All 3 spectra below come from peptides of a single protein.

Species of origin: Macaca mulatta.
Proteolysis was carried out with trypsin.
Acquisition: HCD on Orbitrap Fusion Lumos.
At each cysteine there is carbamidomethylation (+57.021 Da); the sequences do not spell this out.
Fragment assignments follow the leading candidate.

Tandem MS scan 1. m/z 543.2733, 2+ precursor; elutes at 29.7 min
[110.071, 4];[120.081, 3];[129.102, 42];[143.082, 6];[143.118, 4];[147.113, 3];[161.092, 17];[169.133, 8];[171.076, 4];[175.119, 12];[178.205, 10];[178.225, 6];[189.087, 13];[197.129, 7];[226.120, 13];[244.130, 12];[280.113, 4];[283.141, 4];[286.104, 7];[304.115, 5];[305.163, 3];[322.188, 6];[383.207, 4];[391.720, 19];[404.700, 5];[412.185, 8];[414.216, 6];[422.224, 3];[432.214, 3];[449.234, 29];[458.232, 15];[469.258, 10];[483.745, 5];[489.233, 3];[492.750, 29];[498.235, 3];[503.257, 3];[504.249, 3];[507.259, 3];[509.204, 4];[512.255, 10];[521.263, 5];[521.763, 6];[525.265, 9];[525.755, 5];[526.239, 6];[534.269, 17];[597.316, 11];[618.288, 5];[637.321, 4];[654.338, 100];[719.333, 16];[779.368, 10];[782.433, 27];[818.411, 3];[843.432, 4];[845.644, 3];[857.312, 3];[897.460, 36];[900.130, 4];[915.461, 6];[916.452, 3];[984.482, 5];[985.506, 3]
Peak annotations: 175.119 y1+, 322.188 y2+, 469.258 y3+, 597.316 y4+, 654.338 y5+, 782.433 y6+, 391.720 y6++, 897.460 y7+, 449.234 y7++, 492.750 y8++, 189.087 b2+, 304.115 b3+, 432.214 b4+, 489.233 b5+, 305.163 y2-NH3+, 383.207 y6-NH3++, 483.745 y8-H2O++, 171.076 b2-H2O+, 286.104 b3-H2O+, 161.092 a2+, 534.269 parent-H2O++, 244.130 int(DK), 120.081 imm. F
Suggested sequence: TSDKGQFFR
ID confidence: 0.99
Could also be: none close

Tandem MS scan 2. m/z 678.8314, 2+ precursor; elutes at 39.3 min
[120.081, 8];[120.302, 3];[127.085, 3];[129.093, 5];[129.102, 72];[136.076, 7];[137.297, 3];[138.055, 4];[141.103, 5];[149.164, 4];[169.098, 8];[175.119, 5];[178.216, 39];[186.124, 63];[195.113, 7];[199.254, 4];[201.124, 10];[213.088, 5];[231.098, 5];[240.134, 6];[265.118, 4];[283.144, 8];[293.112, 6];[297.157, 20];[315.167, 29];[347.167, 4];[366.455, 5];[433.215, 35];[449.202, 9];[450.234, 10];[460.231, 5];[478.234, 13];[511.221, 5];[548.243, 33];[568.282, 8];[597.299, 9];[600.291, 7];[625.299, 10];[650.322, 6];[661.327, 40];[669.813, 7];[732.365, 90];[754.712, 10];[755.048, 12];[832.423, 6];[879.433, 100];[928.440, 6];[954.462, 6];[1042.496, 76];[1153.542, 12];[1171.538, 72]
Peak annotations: 175.119 y1+, 433.215 y4+, 548.243 y5+, 661.327 y6+, 732.365 y7+, 879.433 y8+, 1042.496 y9+, 1171.538 y10+, 650.322 y11++, 186.124 b2+, 315.167 b3+, 478.234 b4+, 625.299 b5+, 169.098 b2-NH3+, 297.157 b3-H2O+, 450.234 a4+, 597.299 a5+, 265.118 int(EY-CO), 293.112 int(EY), 511.221 int(EYFA), 120.081 imm. F, 136.076 imm. Y
Suggested sequence: GKEYFAIDNSGR
ID confidence: 0.99
Could also be: none close

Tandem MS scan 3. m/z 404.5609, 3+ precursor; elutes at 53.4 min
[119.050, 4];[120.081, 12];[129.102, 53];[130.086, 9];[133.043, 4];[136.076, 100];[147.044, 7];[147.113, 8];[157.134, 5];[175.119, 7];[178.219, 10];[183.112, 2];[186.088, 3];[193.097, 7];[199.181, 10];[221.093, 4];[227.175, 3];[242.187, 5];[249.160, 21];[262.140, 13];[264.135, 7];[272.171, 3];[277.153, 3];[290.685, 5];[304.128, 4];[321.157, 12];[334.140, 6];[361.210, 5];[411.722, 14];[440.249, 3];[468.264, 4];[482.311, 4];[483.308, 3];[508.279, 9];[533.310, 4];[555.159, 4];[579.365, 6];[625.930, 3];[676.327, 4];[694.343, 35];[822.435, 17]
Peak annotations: 147.113 y1+, 262.140 y2+, 361.210 y3+, 508.279 y4+, 694.343 y6+, 822.435 y7+, 411.722 y7++, 468.264 y8++, 277.153 b2+, 129.102 y1-H2O+, 130.086 y1-NH3+, 676.327 y6-H2O+, 249.160 a2+, 199.181 int(LL-CO), 227.175 int(LL), 242.187 int(LK), 334.140 int(GEF), 120.081 imm. F, 136.076 imm. Y
Suggested sequence: YLLKGEFVDK
ID confidence: 0.99
Could also be: none close

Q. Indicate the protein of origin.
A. Cadherin-5 (CDH5, F6RFA8).

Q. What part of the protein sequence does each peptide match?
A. YLLKGEFVDK (83-92), GKEYFAIDNSGR (197-208), TSDKGQFFR (413-421).

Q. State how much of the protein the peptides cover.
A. 31 of 785 residues covered (4%).